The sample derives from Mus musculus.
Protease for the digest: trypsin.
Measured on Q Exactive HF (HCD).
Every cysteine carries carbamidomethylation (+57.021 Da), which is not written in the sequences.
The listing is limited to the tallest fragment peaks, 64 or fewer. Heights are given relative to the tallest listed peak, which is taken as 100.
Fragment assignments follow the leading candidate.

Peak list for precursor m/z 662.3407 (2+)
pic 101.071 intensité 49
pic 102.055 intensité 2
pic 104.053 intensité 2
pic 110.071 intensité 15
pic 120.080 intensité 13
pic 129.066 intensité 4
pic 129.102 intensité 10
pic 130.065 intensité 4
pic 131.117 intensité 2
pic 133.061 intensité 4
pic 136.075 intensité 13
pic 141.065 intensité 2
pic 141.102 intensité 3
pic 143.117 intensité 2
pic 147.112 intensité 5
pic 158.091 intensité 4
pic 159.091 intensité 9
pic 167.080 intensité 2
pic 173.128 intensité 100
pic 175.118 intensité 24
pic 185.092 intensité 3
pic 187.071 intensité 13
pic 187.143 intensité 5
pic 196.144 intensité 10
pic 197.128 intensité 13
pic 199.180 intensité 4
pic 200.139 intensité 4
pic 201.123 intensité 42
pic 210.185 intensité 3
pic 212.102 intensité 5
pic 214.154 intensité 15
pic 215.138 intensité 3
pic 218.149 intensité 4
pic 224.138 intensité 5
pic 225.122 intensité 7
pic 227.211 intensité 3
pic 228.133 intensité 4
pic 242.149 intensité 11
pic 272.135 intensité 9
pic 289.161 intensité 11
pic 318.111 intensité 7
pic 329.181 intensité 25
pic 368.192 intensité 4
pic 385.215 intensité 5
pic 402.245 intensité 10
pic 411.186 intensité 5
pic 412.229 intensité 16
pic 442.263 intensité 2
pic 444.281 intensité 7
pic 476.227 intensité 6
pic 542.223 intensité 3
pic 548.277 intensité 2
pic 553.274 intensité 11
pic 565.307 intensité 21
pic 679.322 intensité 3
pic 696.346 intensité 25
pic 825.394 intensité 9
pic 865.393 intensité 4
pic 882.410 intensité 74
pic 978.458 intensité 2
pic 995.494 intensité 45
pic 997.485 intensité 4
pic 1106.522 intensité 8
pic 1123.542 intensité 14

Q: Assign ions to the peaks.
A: 175.118 is y1, 289.161 is y2, 402.245 is y3, 565.307 is y4, 696.346 is y5, 825.394 is y6, 882.410 is y7, 995.494 is y8, 1123.542 is y9, 201.123 is b2, 329.181 is b3, 442.263 is b4, 158.091 is y1-NH3, 272.135 is y2-NH3, 385.215 is y3-NH3, 548.277 is y4-NH3, 679.322 is y5-NH3, 1106.522 is y9-NH3, 553.274 is y9-H2O^2, 173.128 is a2, 187.071 is int GE, 200.139 is int LN-CO, 214.154 is int LQ-CO, 228.133 is int LN, 242.149 is int LQ, 318.111 is int GEM, 101.071 is Q immonium, 102.055 is E immonium, 104.053 is M immonium, 136.075 is Y immonium

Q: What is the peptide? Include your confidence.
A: SLQLGEMYLNR, probability 99%